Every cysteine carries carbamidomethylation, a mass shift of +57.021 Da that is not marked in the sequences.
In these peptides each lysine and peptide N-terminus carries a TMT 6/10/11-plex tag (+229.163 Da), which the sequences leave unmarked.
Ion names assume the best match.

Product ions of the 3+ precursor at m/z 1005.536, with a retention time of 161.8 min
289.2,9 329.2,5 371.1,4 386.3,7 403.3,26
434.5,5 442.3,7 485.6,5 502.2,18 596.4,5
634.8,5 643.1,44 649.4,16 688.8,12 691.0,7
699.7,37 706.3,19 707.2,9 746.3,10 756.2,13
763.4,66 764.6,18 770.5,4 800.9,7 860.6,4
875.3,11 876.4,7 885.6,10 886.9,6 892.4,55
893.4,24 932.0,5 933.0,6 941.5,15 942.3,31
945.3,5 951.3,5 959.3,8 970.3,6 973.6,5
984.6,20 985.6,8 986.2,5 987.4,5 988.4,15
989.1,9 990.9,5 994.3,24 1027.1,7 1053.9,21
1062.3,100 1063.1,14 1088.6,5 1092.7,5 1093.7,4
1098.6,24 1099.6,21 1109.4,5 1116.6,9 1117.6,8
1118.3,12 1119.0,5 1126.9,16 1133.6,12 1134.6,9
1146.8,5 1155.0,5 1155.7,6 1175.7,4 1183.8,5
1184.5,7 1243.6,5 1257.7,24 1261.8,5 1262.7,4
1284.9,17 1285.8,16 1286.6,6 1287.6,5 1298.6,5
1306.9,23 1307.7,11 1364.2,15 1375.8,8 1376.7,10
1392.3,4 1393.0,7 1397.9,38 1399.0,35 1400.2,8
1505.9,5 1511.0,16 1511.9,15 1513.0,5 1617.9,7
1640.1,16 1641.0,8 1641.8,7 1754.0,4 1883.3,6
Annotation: 289.2 -> y(3) | 403.3 -> y(4) | 502.2 -> y(5) | 649.4 -> y(6) | 706.3 -> y(7) | 763.4 -> y(8) | 892.4 -> y(9) | 1133.6 -> y(11) | 1261.8 -> y(12) | 1375.8 -> y(13) | 688.8 -> y(13)++ | 1617.9 -> y(15) | 959.3 -> y(17)++ | 329.2 -> b(1) | 442.3 -> b(2) | 770.5 -> b(5) | 885.6 -> b(6) | 984.6 -> b(7) | 1098.6 -> b(8) | 1284.9 -> b(9) | 643.1 -> b(9)++ | 1397.9 -> b(10) | 699.7 -> b(10)++ | 1511.0 -> b(11) | 756.2 -> b(11)++ | 1640.1 -> b(12) | 1754.0 -> b(13) | 941.5 -> b(14)++ | 1062.3 -> b(16)++ | 1126.9 -> b(17)++ | 1183.8 -> b(19)++ | 1306.9 -> b(21)++ | 1364.2 -> b(22)++ | 1392.3 -> b(23)++ | 746.3 -> y(8)-NH3 | 875.3 -> y(9)-NH3 | 988.4 -> y(10)-NH3 | 1116.6 -> y(11)-NH3 | 1243.6 -> y(12)-H2O | 707.2 -> y(7) 13C | 876.4 -> y(9)-NH3 13C | 893.4 -> y(9) 13C | 985.6 -> b(7) 13C | 1099.6 -> b(8) 13C | 1134.6 -> y(11) 13C | 1262.7 -> y(12) 13C | 1285.8 -> b(9) 13C | 1399.0 -> b(10) 13C | 1511.9 -> b(11) 13C | 1641.0 -> b(12) 13C
Candidates, best first: {"VLLNTDVNWILENQQIEGGFVNGGR": "99%"}
Modifications: only the fixed ones | Elemental formula: C131[13C]4H213N36[15N]O41 | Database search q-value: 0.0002 | Measured neutral mass: 3013.586 Da | Order not shown by the fragments: L3-T5, Q15-I16, G24-R25

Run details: The specimen is from Paratrimastix pyriformis. Sample conditions: material: cells; tmt channels: differential centrifugation subcellular fractions (LOPIT). Peptides were produced with trypsin as the protease. MS2 spectra: CID, acquired on Orbitrap Fusion. Fragment m/z values are accurate only to about 0.5.